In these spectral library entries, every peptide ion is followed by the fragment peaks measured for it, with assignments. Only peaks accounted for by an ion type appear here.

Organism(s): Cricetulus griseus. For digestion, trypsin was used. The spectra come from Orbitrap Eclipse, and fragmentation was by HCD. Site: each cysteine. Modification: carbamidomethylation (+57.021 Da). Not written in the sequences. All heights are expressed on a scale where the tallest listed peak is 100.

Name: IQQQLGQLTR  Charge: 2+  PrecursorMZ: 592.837
175.118 16 y1+
225.123 15 b2-NH3+
242.149 42 b2+
257.124 12 internal QQ
276.167 11 y2+
279.156 6 y5-NH3++
299.173 4 internal QLG
353.183 6 b3-NH3+
370.208 9 b3+
389.250 10 y3+
463.265 17 y8-H2O++
498.265 7 b4+
517.310 6 y4+
527.293 27 y9-H2O++
574.331 56 y5+
687.414 33 y6+
779.396 4 b7-NH3+
798.436 5 y7-NH3+
815.469 38 y7+
925.515 4 y8-H2O+
926.500 16 y8-NH3+
943.528 100 y8+
1054.562 11 y9-NH3+
1071.588 4 y9+
Confidence: almost certain

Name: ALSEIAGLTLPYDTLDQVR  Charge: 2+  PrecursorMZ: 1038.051
157.134 5 a2+
175.119 6 y1+
185.128 6 b2+
200.139 13 internal QV-CO
217.082 7 internal SE
228.133 8 internal QV
254.149 3 b3-H2O+
272.161 5 b3+
312.156 3 internal LSE-H2O
330.166 8 internal LSE
383.192 14 b4-H2O+
401.203 20 b4+
402.250 10 y3+
458.225 3 internal TLDQ
486.291 7 a5+
496.280 5 b5-H2O+
514.291 8 b5+
517.277 3 y4+
567.310 3 b6-H2O+
585.325 5 b6+
624.331 7 b7-H2O+
642.346 16 b7+
731.403 13 y6+
755.436 6 b8+
838.465 16 b9-H2O+
846.429 3 y7+
856.476 8 b9+
951.547 4 b10-H2O+
1106.545 100 y9+
1219.631 30 y10+
1320.677 52 y11+
1433.769 10 y12+
1472.756 3 y13-H2O+
1490.780 38 y13+
1561.820 29 y14+
1674.916 4 y15+
Confidence: almost certain

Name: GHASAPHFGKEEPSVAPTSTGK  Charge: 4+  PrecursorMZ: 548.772
167.095 11 a2+
195.087 61 b2+
204.134 7 y2+
248.114 10 b3-H2O+
266.123 19 b3+
295.660 39 y6++
305.181 8 y3+
329.656 16 b7++
331.181 9 y7++
392.214 12 y4+
406.182 9 b5-H2O+
424.194 8 b5+
449.214 7 b13+++
472.758 10 y10++
478.223 13 b14+++
478.560 13 b14+++ M+1
493.262 21 y5+
511.248 10 b15+++
572.301 7 y6-H2O+
590.313 100 y6+
624.791 12 b12++
661.349 41 y7+
707.826 9 b14-H2O++
716.834 11 b14++
760.419 15 y8+
847.452 9 y9+
944.501 8 y10+
Confidence: almost certain

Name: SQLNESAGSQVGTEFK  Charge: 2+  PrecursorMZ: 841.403
188.102 3 a2+
199.071 8 b2-NH3+
216.097 100 b2+
226.082 3 internal NE-H2O
228.133 8 internal LN
244.092 10 internal NE
294.180 15 y2+
301.187 3 a3+
313.112 3 internal NES-H2O
329.182 17 b3+
331.124 4 internal NES
357.175 9 internal LNE
405.213 5 y3-H2O+
423.225 7 y3+
426.199 8 b4-NH3+
443.221 7 b4+
555.238 7 b5-NH3+
572.265 14 b5+
581.292 37 y5+
641.289 4 b6-H2O+
642.273 5 b6-NH3+
659.299 3 b6+
680.359 21 y6+
712.328 4 b7-H2O+
730.336 3 b7+
733.859 3 y14++
770.328 3 b8-NH3+
787.355 3 b8+
791.386 3 y7-NH3+
808.416 8 y7+
832.396 4 precursor-H2O++
832.897 5 precursor-NH3++
895.452 14 y8+
934.460 4 y9-H2O+
952.471 64 y9+
1005.497 2 y10-H2O+
1023.506 41 y10+
1092.534 7 y11-H2O+
1093.522 2 y11-NH3+
1110.538 67 y11+
1221.573 7 y12-H2O+
1239.583 29 y12+
1335.610 4 y13-H2O+
1353.623 47 y13+
1448.689 3 y14-H2O+
1449.680 7 y14-NH3+
1466.707 29 y14+
Confidence: almost certain

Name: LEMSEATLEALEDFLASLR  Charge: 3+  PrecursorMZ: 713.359
175.119 26 y1+
201.123 37 internal SL
215.139 51 a2+
217.084 25 internal SE
243.134 98 b2+
375.236 43 y3+
446.272 100 y4+
559.355 66 y5+
706.424 62 y6+
744.325 27 b7-H2O+
821.454 81 y7+
950.487 92 y8+
1134.608 54 y10+
Confidence: almost certain